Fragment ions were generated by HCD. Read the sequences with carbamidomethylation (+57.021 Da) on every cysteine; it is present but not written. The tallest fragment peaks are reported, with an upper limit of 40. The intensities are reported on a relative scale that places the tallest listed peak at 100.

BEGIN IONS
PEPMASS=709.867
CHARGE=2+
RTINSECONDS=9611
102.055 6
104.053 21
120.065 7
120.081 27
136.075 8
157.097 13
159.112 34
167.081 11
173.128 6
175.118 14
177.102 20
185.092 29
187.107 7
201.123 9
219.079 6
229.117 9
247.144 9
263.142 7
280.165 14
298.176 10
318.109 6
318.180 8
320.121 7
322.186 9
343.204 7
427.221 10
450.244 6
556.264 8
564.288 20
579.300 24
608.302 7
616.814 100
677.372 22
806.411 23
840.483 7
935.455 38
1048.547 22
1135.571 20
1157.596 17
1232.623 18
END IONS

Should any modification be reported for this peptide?
Modifications to report: none.

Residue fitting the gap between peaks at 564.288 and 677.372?
The spacing comes out at 113.084. That corresponds to leucine or isoleucine (L/I), residue mass 113.084.

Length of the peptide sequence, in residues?
12 residues long.

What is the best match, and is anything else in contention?
SVPSLEELNQFR, probability 99%

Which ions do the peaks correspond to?
mz,ion
175.118,y1
322.186,y2
450.244,y3
564.288,y4
677.372,y5
806.411,y6
935.455,y7
1048.547,y8
1135.571,y9
1232.623,y10
616.814,y10^2
187.107,b2
608.302,y10-NH3^2
159.112,a2
157.097,internal PS-CO
167.081,internal PS-H2O
173.128,internal SL-CO
185.092,internal PS
201.123,internal SL
280.165,internal PSL-H2O
298.176,internal PSL
427.221,internal PSLE
556.264,internal PSLEE
102.055,imm(E)
120.081,imm(F)

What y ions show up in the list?
y1, y2, y3, y4, y5, y6, y7, y8, y9 and y10.